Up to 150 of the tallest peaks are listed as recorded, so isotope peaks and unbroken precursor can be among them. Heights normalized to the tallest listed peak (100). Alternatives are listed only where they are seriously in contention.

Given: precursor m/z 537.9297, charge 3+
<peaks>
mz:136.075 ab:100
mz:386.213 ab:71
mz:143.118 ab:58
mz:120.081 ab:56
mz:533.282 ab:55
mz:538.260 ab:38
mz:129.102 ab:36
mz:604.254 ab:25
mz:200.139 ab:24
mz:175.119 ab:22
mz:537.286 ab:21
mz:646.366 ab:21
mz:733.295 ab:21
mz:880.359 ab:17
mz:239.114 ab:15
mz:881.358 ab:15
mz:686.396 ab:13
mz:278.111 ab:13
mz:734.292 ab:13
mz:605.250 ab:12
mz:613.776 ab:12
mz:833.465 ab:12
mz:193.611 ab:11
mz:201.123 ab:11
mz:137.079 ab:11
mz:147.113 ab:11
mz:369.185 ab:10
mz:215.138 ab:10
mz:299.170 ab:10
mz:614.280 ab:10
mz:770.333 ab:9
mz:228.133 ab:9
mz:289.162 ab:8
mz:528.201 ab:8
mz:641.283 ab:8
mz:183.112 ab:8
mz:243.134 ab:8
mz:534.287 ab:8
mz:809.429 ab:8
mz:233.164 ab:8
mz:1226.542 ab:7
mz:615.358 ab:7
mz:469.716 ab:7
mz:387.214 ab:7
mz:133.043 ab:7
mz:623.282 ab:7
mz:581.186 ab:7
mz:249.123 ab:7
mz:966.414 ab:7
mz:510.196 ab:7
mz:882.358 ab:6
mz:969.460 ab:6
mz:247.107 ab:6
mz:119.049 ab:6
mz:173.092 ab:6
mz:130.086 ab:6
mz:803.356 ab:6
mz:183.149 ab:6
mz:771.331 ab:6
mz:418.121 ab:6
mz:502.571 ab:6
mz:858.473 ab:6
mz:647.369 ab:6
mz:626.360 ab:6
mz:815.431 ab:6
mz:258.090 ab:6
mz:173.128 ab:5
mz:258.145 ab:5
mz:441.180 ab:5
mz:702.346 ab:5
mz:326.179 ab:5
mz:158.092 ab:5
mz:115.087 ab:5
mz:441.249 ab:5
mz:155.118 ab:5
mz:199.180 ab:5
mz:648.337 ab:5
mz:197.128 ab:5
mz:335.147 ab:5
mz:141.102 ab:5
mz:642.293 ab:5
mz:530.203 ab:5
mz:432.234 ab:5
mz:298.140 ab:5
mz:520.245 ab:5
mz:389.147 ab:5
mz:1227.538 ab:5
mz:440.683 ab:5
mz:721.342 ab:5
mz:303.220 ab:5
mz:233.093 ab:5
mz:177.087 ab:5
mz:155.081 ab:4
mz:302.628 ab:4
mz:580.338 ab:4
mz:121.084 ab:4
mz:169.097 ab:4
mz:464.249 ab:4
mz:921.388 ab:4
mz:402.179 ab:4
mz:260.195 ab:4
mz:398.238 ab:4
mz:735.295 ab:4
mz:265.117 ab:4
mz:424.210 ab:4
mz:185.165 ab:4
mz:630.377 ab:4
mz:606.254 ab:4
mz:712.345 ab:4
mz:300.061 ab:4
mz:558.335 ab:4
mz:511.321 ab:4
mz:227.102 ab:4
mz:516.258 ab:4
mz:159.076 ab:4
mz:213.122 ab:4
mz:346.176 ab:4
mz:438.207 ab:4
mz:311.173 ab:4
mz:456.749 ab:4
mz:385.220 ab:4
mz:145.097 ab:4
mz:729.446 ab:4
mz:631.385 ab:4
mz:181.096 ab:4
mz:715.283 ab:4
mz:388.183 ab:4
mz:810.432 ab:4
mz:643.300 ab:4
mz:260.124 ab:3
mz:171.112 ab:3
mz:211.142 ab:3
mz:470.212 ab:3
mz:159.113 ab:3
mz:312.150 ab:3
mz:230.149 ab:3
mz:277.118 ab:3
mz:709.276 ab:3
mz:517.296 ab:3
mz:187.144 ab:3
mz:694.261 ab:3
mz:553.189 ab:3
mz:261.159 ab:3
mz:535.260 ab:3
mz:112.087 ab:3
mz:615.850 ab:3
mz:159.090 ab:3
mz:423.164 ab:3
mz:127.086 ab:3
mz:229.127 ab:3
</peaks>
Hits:
* [Carbamidomethyl]-LSKPC[Carbamidomethyl]C[Carbamidomethyl]YIFPGGR [65%]
* LSK[Carbamidomethyl]PC[Carbamidomethyl]C[Carbamidomethyl]YIFPGGR [15%]
* other [20%]
The site of the modification is ambiguous.
Observed mass: 1610.767 Da
Peak identities, taking the likeliest candidate: 112.087 = Imm-R-NH3, 120.081 = Imm-F, 121.084 = Imm-F isotope, 127.086 = PG-CO internal, 133.043 = Imm-C(cam), 136.075 = Imm-Y, 137.079 = Imm-Y isotope, 143.118 = a1, 155.081 = PG internal, 158.092 = y1-NH3, 171.112 = b1, 175.119 = y1, 193.611 = y4++, 230.149 = a2, 233.164 = IF-CO internal, 258.090 = PC[Carbamidomethyl] internal, 258.145 = b2, 261.159 = IF internal, 289.162 = y3, 369.185 = y4-NH3, 386.213 = y4, 387.214 = y4 isotope, 402.179 = b6++, 418.121 = PC[Carbamidomethyl]C[Carbamidomethyl] internal, 516.258 = y5-NH3, 533.282 = y5, 534.287 = y5 isotope, 581.186 = PC[Carbamidomethyl]C[Carbamidomethyl]Y internal, 613.776 = y10++, 614.280 = y10++ isotope, 646.366 = y6, 647.369 = y6 isotope, 721.342 = y12++, 803.356 = b6, 809.429 = y7, 810.432 = y7 isotope, 966.414 = b7, 969.460 = y8, 1226.542 = y10, 1227.538 = y10 isotope

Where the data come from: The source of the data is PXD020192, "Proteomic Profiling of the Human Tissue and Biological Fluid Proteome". The sample comes from Homo sapiens. Conditions of this sample: material: medulla oblongata; clinical group: normal. The protease here was trypsin. The fragmentation method was HCD, and the measurements were made on Q Exactive HF.